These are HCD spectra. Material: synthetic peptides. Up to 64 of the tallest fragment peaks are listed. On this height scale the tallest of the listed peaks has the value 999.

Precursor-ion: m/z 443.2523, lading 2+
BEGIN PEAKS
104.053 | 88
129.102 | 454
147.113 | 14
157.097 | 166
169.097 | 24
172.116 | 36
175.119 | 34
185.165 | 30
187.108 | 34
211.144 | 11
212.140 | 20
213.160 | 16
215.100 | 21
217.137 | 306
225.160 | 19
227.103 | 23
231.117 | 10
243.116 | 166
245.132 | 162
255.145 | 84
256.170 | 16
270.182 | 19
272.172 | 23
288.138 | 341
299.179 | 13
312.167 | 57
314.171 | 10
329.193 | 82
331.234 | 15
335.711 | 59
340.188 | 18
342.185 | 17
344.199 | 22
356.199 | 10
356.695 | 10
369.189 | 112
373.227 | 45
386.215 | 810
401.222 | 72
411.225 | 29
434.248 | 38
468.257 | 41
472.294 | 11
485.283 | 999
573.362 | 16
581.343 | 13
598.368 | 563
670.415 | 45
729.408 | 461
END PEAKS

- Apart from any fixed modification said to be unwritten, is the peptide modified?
  The answer is no.

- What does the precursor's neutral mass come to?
  The calculation (m/z − 1.00728) × 2 returns 884.490 Da.

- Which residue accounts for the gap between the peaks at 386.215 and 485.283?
  Gap of 99.068 observed, consistent with residue mass 99.068 for valine (V).

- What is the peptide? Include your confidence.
  GVMLVGGPR (high)

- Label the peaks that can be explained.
  175.119,y1 +R
272.172,y2 +P
329.193,y3 +G
386.215,y4 +G
485.283,y5 +V
598.368,y6 +L
729.408,y7 +M
157.097,b2 +GV
288.138,b3 +M
401.222,b4 +L
255.145,y2-NH3
312.167,y3-NH3
369.189,y4-NH3
468.257,y5-NH3
581.343,y6-NH3
356.695,y7-NH3(2+)
129.102,a2
373.227,a4
434.248,precursor-H2O(2+)
185.165,internal LV-CO
213.160,internal LV
217.137,internal ML-CO
231.117,internal VM
245.132,internal ML
270.182,internal LVG
344.199,internal VML
104.053,imm(M)

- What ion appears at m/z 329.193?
  It is y3 at m/z 329.193: the last 3 residues (GPR), charge 1+.

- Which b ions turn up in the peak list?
  b2, b3 and b4.

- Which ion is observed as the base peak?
  The identity of the m/z 485.283 peak is y5: the last 5 residues (VGGPR), charge 1+.

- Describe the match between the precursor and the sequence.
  -0.2 ppm, based on a calculated m/z of 443.2524.